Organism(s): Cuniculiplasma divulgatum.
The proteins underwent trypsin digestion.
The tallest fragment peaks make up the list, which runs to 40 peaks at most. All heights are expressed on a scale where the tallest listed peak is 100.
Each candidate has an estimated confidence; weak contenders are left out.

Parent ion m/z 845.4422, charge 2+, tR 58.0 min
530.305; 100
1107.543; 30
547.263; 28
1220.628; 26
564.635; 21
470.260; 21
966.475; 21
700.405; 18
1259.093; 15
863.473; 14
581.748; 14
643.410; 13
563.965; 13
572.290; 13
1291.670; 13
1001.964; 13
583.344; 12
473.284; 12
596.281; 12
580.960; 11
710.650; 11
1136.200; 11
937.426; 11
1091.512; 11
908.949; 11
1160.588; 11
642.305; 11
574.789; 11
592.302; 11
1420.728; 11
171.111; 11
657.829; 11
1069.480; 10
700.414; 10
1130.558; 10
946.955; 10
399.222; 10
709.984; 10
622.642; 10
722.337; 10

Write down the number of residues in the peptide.
Its length is 17 residues.

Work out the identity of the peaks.
473.284 y5, 530.305 y6, 700.414 y8, 863.473 y9, 1107.543 y11, 1220.628 y12, 1291.670 y13, 171.111 b2, 399.222 b4, 470.260 b5, 583.344 b6, 1160.588 b11

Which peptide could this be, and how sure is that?
AVVEAIDEYGIGAGAVR [0.99]

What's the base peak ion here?
The signal at m/z 530.305 is annotated y6: the last 6 residues (GAGAVR), charge 1+.

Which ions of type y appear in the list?
y5, y6, y8, y9, y11, y12 and y13.